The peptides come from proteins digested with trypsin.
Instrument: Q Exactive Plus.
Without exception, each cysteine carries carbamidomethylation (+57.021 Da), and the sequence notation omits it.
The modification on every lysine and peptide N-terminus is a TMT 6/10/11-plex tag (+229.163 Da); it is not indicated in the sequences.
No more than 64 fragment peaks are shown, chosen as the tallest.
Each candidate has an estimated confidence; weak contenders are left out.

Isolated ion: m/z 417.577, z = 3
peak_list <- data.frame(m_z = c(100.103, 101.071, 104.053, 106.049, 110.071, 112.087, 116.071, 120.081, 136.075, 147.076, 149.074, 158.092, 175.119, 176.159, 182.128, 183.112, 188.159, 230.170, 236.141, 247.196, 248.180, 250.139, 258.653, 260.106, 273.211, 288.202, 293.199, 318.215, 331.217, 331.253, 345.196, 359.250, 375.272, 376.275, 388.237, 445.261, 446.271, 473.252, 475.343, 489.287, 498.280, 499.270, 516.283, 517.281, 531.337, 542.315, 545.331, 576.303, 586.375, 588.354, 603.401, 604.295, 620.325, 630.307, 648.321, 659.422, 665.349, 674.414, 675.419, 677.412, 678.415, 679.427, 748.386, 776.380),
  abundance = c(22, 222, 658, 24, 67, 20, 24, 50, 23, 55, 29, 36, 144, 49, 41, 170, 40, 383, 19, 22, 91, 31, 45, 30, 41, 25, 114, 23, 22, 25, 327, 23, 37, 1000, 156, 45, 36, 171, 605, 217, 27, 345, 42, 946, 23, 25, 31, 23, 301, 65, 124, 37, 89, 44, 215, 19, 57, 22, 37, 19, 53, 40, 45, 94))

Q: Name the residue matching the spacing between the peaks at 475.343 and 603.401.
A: Delta = 128.058; match: glutamine (Q) (residue mass 128.059).

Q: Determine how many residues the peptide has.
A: 7 residues long.

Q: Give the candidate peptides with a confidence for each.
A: DATMQVK, firm, 98%

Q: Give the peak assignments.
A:
| m/z | ion |
|---|---|
| 376.275 | y1 |
| 475.343 | y2 |
| 603.401 | y3 |
| 345.196 | b1 |
| 517.281 | b3 |
| 648.321 | b4 |
| 776.380 | b5 |
| 359.250 | y1-NH3 |
| 586.375 | y3-NH3 |
| 499.270 | b3-H2O |
| 630.307 | b4-H2O |
| 388.237 | a2 |
| 489.287 | a3 |
| 620.325 | a4 |
| 748.386 | a5 |
| 260.106 | MQ internal |
| 101.071 | imm. Q |
| 104.053 | imm. M |
| 230.170 | whole tag |

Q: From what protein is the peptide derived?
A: Secretoglobin family 1A member 1 (LOC102150542, A0A3Q2HLK8), residues 57 to 63.

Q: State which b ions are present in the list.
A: b1, b3, b4 and b5.

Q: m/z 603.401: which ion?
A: For m/z 603.401, the assignment is y3: the last 3 residues (QVK), charge 1+.

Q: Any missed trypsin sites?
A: It has none.